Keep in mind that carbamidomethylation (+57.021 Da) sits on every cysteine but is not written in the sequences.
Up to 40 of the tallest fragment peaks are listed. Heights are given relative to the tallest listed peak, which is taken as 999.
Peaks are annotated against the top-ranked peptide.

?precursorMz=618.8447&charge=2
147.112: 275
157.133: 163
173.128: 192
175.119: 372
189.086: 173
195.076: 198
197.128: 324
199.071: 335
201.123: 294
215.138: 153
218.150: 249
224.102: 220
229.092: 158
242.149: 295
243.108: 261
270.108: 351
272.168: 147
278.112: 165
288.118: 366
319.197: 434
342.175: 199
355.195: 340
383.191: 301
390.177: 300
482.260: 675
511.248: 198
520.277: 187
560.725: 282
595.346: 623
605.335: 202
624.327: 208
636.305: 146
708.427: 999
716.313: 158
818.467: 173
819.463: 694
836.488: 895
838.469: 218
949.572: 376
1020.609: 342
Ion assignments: y1 = 147.112, y2 = 218.150, y3 = 319.197, y4 = 482.260, y5 = 595.346, y6 = 708.427, y7 = 836.488, y8 = 949.572, y9 = 1020.609, b3 = 288.118, y2-17 = 201.123, y7-17 = 819.463, b2-18 = 199.071, b3-18 = 270.108, b4-18 = 383.191, b5-18 = 511.248, a2 = 189.086, int(LQ) = 242.149
Hits:
- ESALQLLYTAK | 99%
Molecular formula: C56H93N13O18; Monoisotopic mass: 1235.6762 Da; Precursor mass error: -1.1 ppm; Matched intensity: 62%; From protein: Talin-1 (TLN1, Q9Y490); Residues: 1770-1780; Observed mass: 1235.675 Da

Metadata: Species of origin: Homo sapiens. The sample: strain: NB4; material: cells; medium: RPMI-1640; method: label-free nanoLC-MS/MS, Q Exactive, Top10 HCD. The method of fragmentation was HCD.